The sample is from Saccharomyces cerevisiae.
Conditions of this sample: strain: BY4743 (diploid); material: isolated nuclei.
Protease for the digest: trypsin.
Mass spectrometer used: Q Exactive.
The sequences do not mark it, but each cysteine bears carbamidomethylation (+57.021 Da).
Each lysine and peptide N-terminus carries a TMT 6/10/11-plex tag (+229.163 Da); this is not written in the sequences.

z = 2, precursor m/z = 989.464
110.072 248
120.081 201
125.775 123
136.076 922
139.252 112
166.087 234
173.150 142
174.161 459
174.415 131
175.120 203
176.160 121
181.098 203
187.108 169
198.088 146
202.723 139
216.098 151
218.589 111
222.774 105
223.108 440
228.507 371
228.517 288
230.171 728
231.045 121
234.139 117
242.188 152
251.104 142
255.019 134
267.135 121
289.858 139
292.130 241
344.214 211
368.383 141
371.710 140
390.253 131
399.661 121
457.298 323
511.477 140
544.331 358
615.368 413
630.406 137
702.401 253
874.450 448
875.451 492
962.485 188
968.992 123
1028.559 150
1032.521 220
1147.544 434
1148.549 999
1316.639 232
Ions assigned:
166.09 y(1)
267.14 y(2)
344.21 b(1)
457.30 b(2)
544.33 b(3)
615.37 b(4)
702.40 b(5)
874.45 b(7)
1032.52 b(9)
1147.54 b(10)
198.09 internal-ASG-H2O
216.10 internal-ASG
120.08 immonium F
136.08 immonium Y
230.17 intact tag
875.45 b(7) M+1
Interpretation: NLSASGDSADVSYQSTF [99%]
Modifications: only the fixed ones; Elemental formula: C81[13C]4H129N20[15N]O33; Theoretical neutral mass: 1976.9166 Da; Share of listed intensity explained: 45%; Backbone bonds with an ion: 10 of 16; Measured neutral mass: 1976.913 Da